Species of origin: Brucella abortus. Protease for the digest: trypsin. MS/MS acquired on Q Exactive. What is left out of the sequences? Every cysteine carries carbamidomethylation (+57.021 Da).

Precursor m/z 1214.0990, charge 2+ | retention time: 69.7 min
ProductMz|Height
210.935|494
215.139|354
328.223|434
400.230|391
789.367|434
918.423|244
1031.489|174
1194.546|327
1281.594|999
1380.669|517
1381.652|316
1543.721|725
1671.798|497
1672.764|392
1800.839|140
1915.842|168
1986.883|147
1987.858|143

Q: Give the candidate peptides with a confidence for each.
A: TLIIADEGAYVSYLEGCTAPQR
Certainty: confident

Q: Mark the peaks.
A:
- y3, 400.23
- y7, 789.37
- y8, 918.42
- y9, 1031.49
- y10, 1194.55
- y11, 1281.59
- y12, 1380.67
- y13, 1543.72
- y15, 1671.80
- y16, 1800.84
- y17, 1915.84
- y18, 1986.88
- b2, 215.14
- b3, 328.22

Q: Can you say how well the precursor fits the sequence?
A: The m/z calculates to 1214.0967, so the error is +1.9 ppm.

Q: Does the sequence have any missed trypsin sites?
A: No.